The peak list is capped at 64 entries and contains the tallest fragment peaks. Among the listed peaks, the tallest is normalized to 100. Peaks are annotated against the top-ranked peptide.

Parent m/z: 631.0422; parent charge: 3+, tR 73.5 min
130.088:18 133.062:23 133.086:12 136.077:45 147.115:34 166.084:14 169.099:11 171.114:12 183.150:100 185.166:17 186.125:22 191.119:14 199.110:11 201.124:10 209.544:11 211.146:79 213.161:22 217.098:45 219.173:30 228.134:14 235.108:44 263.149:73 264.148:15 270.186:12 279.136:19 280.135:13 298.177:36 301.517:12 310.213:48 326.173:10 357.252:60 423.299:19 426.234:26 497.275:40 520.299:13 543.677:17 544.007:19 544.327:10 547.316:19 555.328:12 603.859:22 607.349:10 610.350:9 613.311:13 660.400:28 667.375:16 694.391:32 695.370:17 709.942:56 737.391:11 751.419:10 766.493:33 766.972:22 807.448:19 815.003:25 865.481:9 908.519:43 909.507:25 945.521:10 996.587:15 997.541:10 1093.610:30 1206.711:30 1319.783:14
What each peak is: 147.115 y1 +K; 357.252 y3 +PI; 607.349 y5 +SY; 807.448 y7 +LS; 908.519 y8 +T; 1093.610 y9 +K[Carbamidomethyl]; 547.316 y9^2+; 1206.711 y10 +L; 603.859 y10^2+; 1319.783 y11 +I; 660.400 y11^2+; 709.942 y12^2+ +V; 815.003 y14^2+ +PL; 130.088 y1-NH3; 667.375 b6-H2O; 235.108 a2; 310.213 int(PLV); 326.173 int(DPL); 423.299 int(PLVI); 136.077 Imm-Y
Candidate: FDPLVILK[Carbamidomethyl]TLSSYPIK
Conf.: fairly confident
Other candidates: none close
Elemental formula: C91H147N19O24; Error: +9.6 ppm; Share of listed intensity explained: 38%; Cleavages seen: 10 of 15; Precursor neutral mass: 1890.105 Da

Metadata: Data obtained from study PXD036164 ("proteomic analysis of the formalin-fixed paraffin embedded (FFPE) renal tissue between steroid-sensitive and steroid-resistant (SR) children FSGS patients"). Organism(s): Homo sapiens. The sample: material: kidney biopsy, formalin-fixed paraffin-embedded; clinical group: focal segmental glomerulosclerosis (children). The protease here was trypsin. The measurements used Q Exactive HF as the mass spectrometer and HCD for fragmentation.